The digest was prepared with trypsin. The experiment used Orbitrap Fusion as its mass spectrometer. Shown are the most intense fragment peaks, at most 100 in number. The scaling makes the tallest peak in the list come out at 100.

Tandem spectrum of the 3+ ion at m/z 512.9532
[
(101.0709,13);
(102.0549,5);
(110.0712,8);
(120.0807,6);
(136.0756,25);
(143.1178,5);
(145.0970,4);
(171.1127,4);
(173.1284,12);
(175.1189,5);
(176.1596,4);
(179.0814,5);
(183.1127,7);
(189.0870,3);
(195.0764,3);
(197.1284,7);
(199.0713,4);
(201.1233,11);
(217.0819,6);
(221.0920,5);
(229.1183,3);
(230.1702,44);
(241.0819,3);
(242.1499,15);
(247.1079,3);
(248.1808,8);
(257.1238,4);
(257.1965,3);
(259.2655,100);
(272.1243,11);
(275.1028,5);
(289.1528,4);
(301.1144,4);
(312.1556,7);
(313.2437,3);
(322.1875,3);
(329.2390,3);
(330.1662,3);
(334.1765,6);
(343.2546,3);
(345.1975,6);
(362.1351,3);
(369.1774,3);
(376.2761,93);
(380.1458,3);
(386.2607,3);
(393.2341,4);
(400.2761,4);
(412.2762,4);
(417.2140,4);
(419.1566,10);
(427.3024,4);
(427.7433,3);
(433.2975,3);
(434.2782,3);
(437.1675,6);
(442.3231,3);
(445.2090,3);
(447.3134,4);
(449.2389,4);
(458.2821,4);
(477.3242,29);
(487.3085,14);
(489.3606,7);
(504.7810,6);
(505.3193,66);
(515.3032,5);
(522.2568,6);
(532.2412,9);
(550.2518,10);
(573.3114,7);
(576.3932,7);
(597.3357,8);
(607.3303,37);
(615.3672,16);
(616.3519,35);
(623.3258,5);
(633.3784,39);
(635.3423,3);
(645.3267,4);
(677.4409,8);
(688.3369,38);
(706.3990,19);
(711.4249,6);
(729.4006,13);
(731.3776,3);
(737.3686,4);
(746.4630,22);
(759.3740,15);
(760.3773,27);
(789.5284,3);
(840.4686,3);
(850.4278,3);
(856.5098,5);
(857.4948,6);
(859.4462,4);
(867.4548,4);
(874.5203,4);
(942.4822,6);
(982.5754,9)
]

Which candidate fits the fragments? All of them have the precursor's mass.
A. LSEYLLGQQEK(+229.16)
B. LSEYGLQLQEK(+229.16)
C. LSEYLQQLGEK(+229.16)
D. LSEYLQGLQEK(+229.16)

The peptide is LSEYGLQLQEK(+229.16) (B).

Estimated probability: 99%
Ions assigned:
ion	m/z
imm(Q)	101.0709
imm(E)	102.0549
imm(Y)	136.0756
a2	173.1284
b2-H2O	183.1127
b2	201.1233
intact tag	230.1702
b3-H2O	312.1556
b3	330.1662
internal-YGL	334.1765
internal-SEY-H2O	362.1351
y1	376.2761
internal-SEY	380.1458
internal-SEYG	437.1675
y2-H2O	487.3085
y2	505.3193
a5	522.2568
b5-H2O	532.2412
b5	550.2518
y3-H2O	615.3672
y3-NH3	616.3519
y3	633.3784
b6-H2O	645.3267
y4	746.4630
y5-H2O	856.5098
y5-NH3	857.4948
y5	874.5203